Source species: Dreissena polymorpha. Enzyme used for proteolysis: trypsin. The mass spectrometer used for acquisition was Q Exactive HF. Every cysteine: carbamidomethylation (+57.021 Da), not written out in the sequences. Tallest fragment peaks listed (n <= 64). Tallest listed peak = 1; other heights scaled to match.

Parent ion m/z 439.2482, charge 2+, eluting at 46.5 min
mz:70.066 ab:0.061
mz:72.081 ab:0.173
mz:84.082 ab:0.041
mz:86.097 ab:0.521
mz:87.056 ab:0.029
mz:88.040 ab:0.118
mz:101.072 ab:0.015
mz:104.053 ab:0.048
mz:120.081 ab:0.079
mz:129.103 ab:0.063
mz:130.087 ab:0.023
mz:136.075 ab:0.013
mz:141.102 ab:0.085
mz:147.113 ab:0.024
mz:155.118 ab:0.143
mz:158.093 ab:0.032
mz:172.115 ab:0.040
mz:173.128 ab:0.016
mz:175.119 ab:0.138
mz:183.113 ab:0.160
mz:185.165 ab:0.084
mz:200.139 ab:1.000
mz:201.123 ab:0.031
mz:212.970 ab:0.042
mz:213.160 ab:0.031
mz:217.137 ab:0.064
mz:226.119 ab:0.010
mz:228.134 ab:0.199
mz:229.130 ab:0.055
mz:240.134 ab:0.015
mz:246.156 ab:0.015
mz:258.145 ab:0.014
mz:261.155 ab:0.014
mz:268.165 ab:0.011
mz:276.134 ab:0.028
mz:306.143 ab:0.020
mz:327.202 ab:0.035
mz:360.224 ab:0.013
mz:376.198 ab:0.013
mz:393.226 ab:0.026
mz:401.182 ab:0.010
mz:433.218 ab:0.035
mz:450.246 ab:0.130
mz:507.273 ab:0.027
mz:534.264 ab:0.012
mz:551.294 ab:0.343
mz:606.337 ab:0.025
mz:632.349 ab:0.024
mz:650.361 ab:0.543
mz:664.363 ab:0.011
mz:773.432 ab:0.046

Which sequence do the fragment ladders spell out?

The precursor, m/z 439.2482 with charge state 2+, has neutral mass 876.482 Da.

y ions, from the C-terminus, starting at water plus a proton (19.018):
y1 175.119: +156.101 = R
y2 246.156: +71.037 = A
y3 393.226: +147.070 = F
y4 450.246: +57.020 = G
y5 551.294: +101.048 = T
y6 650.361: +99.067 = V
Last y ion to MH+: 227.13 = a gap (could be A + R, or L/I + N, or Q + V, in either order)

From the N-terminus, the b series, with one proton (1.007) as its origin:
b2 228.134: +227.127 = a gap (could be A + R, or L/I + N, or Q + V, in either order)
b3 327.202: +99.068 = V

Result: [227.127]VTGFAR, incomplete where a mass is shown.

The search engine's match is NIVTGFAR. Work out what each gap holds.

NI accounts for the 227.127 gap (calc. 227.127).
The peptide's calculated mass is 876.482 Da.

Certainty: 99%
Assigned peaks: y1+ at 175.119, y2+ at 246.156, y3+ at 393.226, y4+ at 450.246, y5+ at 551.294, y6+ at 650.361, b2+ at 228.134, b3+ at 327.202, y1-NH3+ at 158.093, y2-NH3+ at 229.130, y3-NH3+ at 376.198, y4-NH3+ at 433.218, y5-NH3+ at 534.264, a1+ at 87.056, a2+ at 200.139, internal-VT-CO at 173.128, internal-VT-H2O at 183.113, internal-IV-CO at 185.165, internal-VT at 201.123, internal-IV at 213.160, internal-VTG-H2O at 240.134, internal-VTG at 258.145, internal-GFA at 276.134, internal-TGF at 306.143, imm V at 72.081, imm L/I at 86.097, imm F at 120.081